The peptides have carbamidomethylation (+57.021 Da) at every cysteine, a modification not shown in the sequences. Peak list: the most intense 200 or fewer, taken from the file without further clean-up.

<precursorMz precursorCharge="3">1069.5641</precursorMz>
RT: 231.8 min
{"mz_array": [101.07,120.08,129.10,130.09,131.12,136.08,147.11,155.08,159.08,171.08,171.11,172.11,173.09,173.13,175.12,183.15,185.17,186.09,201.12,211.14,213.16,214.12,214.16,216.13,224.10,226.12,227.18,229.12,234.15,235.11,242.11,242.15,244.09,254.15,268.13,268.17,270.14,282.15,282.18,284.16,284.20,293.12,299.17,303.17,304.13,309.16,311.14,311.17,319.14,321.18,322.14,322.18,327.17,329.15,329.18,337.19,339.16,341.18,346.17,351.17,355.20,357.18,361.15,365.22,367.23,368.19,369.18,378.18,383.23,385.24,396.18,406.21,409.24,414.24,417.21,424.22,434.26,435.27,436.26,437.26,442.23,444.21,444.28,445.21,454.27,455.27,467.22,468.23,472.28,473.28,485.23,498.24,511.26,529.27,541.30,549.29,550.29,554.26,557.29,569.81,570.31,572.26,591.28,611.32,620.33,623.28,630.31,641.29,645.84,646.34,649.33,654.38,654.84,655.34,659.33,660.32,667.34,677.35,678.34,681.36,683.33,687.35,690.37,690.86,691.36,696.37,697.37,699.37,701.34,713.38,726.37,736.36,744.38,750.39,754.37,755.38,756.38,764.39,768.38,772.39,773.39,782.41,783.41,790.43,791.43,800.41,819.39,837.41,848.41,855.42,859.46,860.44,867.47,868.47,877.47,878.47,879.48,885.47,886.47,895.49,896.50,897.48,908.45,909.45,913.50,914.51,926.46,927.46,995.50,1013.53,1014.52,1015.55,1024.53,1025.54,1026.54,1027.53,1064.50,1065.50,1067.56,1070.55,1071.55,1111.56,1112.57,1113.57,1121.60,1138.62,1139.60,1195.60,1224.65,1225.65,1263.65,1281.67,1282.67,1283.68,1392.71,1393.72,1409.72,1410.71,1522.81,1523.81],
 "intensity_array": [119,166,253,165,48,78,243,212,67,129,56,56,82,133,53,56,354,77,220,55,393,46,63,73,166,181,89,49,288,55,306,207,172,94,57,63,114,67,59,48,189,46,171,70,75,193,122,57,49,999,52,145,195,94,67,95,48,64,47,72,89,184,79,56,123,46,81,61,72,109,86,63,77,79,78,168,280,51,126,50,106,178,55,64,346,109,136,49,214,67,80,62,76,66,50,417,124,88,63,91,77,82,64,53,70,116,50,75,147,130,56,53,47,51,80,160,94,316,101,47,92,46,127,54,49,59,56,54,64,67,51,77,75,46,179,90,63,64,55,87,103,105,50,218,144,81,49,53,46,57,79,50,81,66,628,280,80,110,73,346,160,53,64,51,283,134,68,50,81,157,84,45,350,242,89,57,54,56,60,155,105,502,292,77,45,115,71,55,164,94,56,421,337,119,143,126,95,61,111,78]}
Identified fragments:
m/z 147.11: y1
m/z 234.15: y2
m/z 321.18: y3
m/z 434.26: y4
m/z 549.29: y5
m/z 677.35: y6
m/z 790.43: y7
m/z 877.47: y8
m/z 1024.53: y9
m/z 1111.56: y10
m/z 1224.65: y11
m/z 1281.67: y12
m/z 1409.72: y13
m/z 1522.81: y14
m/z 213.16: b2
m/z 284.20: b3
m/z 385.24: b4
m/z 472.28: b5
m/z 713.38: b8
m/z 800.41: b9
m/z 913.50: b10
m/z 1138.62: b13
m/z 129.10: y1-18
m/z 130.09: y1-17
m/z 216.13: y2-18
m/z 303.17: y3-18
m/z 659.33: y6-18
m/z 660.32: y6-17
m/z 859.46: y8-18
m/z 860.44: y8-17
m/z 1263.65: y12-18
m/z 1392.71: y13-17
m/z 696.37: y13-18(2+)
m/z 367.23: b4-18
m/z 454.27: b5-18
m/z 782.41: b9-18
m/z 895.49: b10-18
m/z 185.17: a2
m/z 444.28: a5
m/z 155.08: internal PG
m/z 159.08: internal SA
m/z 171.11: internal VA
m/z 173.09: internal AT
m/z 173.13: internal SL-28
m/z 183.15: internal LP-28
m/z 186.09: internal QG
m/z 201.12: internal SL
m/z 211.14: internal LP
m/z 224.10: internal SPG-18
m/z 226.12: internal PGA
m/z 227.18: internal LL
m/z 229.12: internal DI
m/z 235.11: internal SF
m/z 242.11: internal SPG
m/z 242.15: internal LQ
m/z 244.09: internal QD
m/z 268.17: internal LPG
m/z 299.17: internal LQG
m/z 304.13: internal SFS-18
m/z 311.17: internal SLQ-18
m/z 322.14: internal SFS
m/z 327.17: internal PGAT
m/z 329.15: internal SPGS
m/z 329.18: internal SLQ
m/z 355.20: internal SLPG
m/z 357.18: internal LQD
m/z 444.21: internal SLQD
m/z 485.23: internal PGATSA
m/z 101.07: immonium Q
m/z 120.08: immonium F
m/z 214.16: b2 iso1
m/z 322.18: y3 iso1
m/z 435.27: y4 iso1
m/z 445.21: internal SLQD iso1
m/z 455.27: b5-18 iso1
m/z 473.28: b5 iso1
m/z 550.29: y5 iso1
m/z 783.41: b9-18 iso1
m/z 878.47: y8 iso1
m/z 896.50: b10-18 iso1
m/z 914.51: b10 iso1
m/z 1025.54: y9 iso1
m/z 1026.54: y9 iso2
m/z 1112.57: y10 iso1
m/z 1113.57: y10 iso2
m/z 1225.65: y11 iso1
m/z 1282.67: y12 iso1
m/z 1283.68: y12 iso2
m/z 1393.72: y13-17 iso1
m/z 1523.81: y14 iso1
Best candidate: LVATSPGSSLPGATSASSLLQGLSFSLQDISSK
Assignment confidence: very strong, 99%
Modified residues: none
Molecular formula: C139H232N36O50
Calculated monoisotopic mass: 3205.6718 Da
Error: -0.4 ppm
Bonds covered: 22 of 32
Source protein: KAT8 regulatory NSL complex subunit 3 (KANSL3, Q9P2N6)
Residues: 732-764
Species: Homo sapiens
Neutral mass: 3205.670 Da

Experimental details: Sample origin: Homo sapiens. Sample conditions: material: peripheral blood mononuclear cells; treatment: inflammatory stimulation; extract: nuclear proteins; method: Q Exactive LC-MS/MS. Digestion protease: trypsin. Ions fragmented via HCD.